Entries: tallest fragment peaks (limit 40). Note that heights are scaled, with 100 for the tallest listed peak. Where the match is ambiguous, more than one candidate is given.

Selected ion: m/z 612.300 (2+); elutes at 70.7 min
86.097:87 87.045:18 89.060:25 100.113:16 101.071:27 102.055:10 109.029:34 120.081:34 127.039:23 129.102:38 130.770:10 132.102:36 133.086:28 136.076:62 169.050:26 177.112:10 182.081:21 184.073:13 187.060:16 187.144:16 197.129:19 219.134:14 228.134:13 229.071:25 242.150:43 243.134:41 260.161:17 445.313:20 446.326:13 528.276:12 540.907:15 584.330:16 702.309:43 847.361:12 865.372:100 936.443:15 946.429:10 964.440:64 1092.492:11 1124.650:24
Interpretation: KEWEEYVQI
ID confidence: confident, 99%
Formula: C57H82N12O18; Theoretical neutral mass: 1222.5870 Da; Cleavages seen: 4 of 8; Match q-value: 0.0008; From protein: Actin-histidine N-methyltransferase (SETD3, Q86TU7); Location: 45-53
Annotation:
86.097,imm. L/I
101.071,imm. Q
102.055,imm. E
132.102,y1+
136.076,imm. Y
228.134,internal VQ
242.150,y2-H2O+
243.134,y2-NH3+
260.161,y2+
702.309,b5+
847.361,b6-H2O+
865.372,b6+
936.443,a7+
946.429,b7-H2O+
964.440,b7+
1092.492,b8+

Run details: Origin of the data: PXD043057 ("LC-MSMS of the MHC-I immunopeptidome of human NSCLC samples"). The sample was sourced from Homo sapiens. Enzyme field: none; sample not digested. Instrument of acquisition: orbitrap.